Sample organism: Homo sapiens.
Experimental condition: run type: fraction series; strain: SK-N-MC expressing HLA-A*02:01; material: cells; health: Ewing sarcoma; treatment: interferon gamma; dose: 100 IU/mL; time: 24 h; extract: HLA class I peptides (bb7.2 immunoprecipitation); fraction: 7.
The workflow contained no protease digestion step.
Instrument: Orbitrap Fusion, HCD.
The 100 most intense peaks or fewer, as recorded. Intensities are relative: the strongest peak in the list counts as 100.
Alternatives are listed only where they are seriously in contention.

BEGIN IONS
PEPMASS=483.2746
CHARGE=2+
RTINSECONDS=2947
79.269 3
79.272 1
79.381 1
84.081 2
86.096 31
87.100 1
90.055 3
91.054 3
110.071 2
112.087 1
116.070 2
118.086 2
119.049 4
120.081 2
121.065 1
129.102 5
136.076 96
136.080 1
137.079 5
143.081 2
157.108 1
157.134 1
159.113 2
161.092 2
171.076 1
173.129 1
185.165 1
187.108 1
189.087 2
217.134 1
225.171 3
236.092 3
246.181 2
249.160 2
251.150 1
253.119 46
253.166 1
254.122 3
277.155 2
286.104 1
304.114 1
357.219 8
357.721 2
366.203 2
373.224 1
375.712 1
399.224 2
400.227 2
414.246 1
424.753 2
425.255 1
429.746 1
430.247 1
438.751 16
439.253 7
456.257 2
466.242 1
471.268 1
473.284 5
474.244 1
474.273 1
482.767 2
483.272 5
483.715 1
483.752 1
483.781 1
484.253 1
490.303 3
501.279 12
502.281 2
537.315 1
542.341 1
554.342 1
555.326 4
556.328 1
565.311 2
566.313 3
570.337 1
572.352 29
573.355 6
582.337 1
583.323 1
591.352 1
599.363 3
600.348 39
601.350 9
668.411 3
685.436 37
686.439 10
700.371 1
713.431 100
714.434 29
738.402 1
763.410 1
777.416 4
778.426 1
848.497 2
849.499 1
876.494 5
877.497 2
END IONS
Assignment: RLGSSVIYA, confident
Modified residues: none
Formula: C43H72N12O13
Calculated mass: 964.5342 Da
Precursor error: +0.5 ppm
Matched intensity: 84%
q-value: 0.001
Source protein: DNA polymerase epsilon catalytic subunit A (POLE, Q07864)
Protein positions: 1858-1866
Species: Homo sapiens
Order not shown by the fragments: R1-S4
Identified fragments: immonium L/I at 86.10, immonium L/I 13C at 87.10, y1 at 90.06, immonium R-NH3 at 112.09, immonium Y at 136.08, immonium Y 13C at 137.08, internal-SV-CO at 159.11, internal-SV at 187.11, internal-IY-CO at 249.16, y2 at 253.12, b2-NH3 at 253.17, y2 13C at 254.12, internal-IY at 277.16, b7++ at 357.22, b7++ 13C at 357.72, y3 at 366.20, b4 at 414.25, b8-H2O++ at 429.75, b8-H2O++ 13C at 430.25, b8++ at 438.75, b8++ 13C at 439.25, a5 at 473.28, p-H2O++ at 474.27, p++ at 483.27, b5 at 501.28, b5 13C at 502.28, a6 at 572.35, a6 13C at 573.36, b6-H2O at 582.34, b6-NH3 at 583.32, b6 at 600.35, b6 13C at 601.35, a7 at 685.44, a7 13C at 686.44, b7 at 713.43, b7 13C at 714.43, a8 at 848.50, a8 13C at 849.50, b8 at 876.49, b8 13C at 877.50
Likely also present: STDATPFKV/2 at m/z 483.25, with y1 at 118.09, b2 at 189.09, y2 at 246.18, b3 at 304.11, y4 at 490.30, y5 at 591.35, y7 at 777.42